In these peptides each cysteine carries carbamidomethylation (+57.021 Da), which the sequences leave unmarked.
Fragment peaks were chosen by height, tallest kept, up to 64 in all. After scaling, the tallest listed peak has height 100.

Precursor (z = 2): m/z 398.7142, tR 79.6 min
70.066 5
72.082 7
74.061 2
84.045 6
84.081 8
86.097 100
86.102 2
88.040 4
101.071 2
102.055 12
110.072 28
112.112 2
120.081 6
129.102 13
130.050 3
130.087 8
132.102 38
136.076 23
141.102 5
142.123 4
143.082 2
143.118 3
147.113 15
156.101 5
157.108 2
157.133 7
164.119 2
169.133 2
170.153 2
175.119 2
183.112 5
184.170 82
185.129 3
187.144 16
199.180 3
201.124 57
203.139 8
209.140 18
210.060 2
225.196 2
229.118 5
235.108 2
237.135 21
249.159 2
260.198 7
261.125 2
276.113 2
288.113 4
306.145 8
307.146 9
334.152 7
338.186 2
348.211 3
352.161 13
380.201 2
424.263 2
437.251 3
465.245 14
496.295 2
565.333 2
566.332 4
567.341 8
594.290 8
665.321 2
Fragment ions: 132.102 (y1+), 203.139 (y2+), 237.135 (b2+), 352.161 (b3+), 465.245 (b4+), 594.290 (b5+), 665.321 (b6+), 185.129 (y2-H2O+), 334.152 (b3-H2O+), 209.140 (a2+), 437.251 (a4+), 201.124 (int DL-CO), 229.118 (int DL), 72.082 (imm(V)), 84.045 (imm(E-H2O)), 86.097 (imm(L/I)), 88.040 (imm(D)), 102.055 (imm(E)), 110.072 (imm(H))
What it could be:
  HVDLEAL 95%
Calculated monoisotopic mass: 795.4127 Da; Mass error: +1.5 ppm; Share of listed intensity explained: 54%; Cleavages seen: 5 of 6; Observed mass: 795.414 Da; Residues the ladder does not order: H1-V2

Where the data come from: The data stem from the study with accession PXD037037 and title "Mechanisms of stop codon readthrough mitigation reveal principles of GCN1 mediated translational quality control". The study covers Caenorhabditis elegans and Homo sapiens. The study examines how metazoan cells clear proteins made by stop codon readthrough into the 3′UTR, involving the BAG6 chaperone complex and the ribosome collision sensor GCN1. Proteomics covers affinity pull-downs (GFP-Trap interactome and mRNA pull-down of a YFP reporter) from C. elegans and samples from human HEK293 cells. The digesting enzyme was trypsin. Instrument = Q Exactive HF; fragmentation = HCD.